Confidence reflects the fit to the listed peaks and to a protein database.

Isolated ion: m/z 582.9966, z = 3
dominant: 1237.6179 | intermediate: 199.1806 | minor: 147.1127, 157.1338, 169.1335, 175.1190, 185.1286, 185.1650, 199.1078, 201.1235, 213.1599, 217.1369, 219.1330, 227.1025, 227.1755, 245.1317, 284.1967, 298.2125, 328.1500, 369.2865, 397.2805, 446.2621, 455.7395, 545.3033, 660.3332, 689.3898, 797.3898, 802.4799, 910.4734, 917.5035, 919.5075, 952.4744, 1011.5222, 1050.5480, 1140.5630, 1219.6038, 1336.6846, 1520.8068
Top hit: ILALVPETIHDELQR
How sure: confident
Molecular formula: C78H131N21O24
Mass error: +0.2 ppm
Cleavages seen: 11 of 14
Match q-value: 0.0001
Protein: DNA primase small subunit (Prim1, P20664)
Residues: 243-257
Taxon: Mus musculus
Ions assigned:
y1	175.1190
y4	545.3033
y5	660.3332
y6	797.3898
y7	910.4734
y7^2	455.7395
y8	1011.5222
y9	1140.5630
y10	1237.6179
y11	1336.6846
y13	1520.8068
b2	227.1755
b3	298.2125
y10-H2O	1219.6038
a2	199.1806
internal LA-CO	157.1338
internal LA	185.1286
internal LV-CO	185.1650
internal PE-CO	199.1078
internal LV	213.1599
internal PE	227.1025
internal ALV	284.1967
internal PET	328.1500
internal LALV	397.2805

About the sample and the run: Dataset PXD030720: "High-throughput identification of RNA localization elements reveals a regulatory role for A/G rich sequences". Sample origin: Mus musculus. Experimental condition: material: RNA pull-down eluate from differentiated neuronal cell lysate; extract: desthiobiotinylated RNA affinity purification. The protease here was trypsin. Acquisition was done on Q Exactive HF. Fragments with a clear isotope pattern were recalculated as singly charged ions.